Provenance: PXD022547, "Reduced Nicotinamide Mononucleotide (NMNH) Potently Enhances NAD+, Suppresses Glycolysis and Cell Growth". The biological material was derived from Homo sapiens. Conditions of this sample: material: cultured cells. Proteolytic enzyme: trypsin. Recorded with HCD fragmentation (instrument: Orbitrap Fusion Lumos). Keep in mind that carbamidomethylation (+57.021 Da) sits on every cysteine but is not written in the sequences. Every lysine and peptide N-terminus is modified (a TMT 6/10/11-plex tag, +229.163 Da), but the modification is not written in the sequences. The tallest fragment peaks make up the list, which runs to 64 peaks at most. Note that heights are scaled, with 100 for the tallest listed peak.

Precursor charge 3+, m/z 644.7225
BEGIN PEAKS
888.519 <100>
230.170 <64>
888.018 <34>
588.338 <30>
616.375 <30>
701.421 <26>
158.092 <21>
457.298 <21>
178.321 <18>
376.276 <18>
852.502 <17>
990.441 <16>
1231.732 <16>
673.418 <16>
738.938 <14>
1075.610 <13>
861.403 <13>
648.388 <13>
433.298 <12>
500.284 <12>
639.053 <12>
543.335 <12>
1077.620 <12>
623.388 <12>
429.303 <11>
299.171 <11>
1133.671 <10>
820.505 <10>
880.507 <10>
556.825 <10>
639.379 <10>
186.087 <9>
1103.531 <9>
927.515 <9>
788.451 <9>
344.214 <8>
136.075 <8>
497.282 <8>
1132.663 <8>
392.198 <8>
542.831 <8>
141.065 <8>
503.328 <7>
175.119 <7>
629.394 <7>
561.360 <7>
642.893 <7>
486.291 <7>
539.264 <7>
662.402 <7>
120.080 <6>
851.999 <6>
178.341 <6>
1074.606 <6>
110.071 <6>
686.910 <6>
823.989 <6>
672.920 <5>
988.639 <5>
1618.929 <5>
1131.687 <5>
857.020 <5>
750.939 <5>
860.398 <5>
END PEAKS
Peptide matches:
1) GGIMLPEKSQGK | 0.99
Cleavages seen: 9 of 11; Protein: 10 kDa heat shock protein, mitochondrial (HSPE1, P61604); Organism: Homo sapiens; Order not fixed by the main ion series: G1-G2, P6-E7
Fragment matches: y1 (376.276) | y2 (433.298) | y3 (561.360) | y4 (648.388) | y5^2 (503.328) | y7 (1231.732) | y7^2 (616.375) | y8^2 (672.920) | b2 (344.214) | b3 (457.298) | b4 (588.338) | b5 (701.421) | b7 (927.515) | b8^2 (642.893) | a3 (429.303) | parent-NH3^3 (639.053) | tag ion (230.170)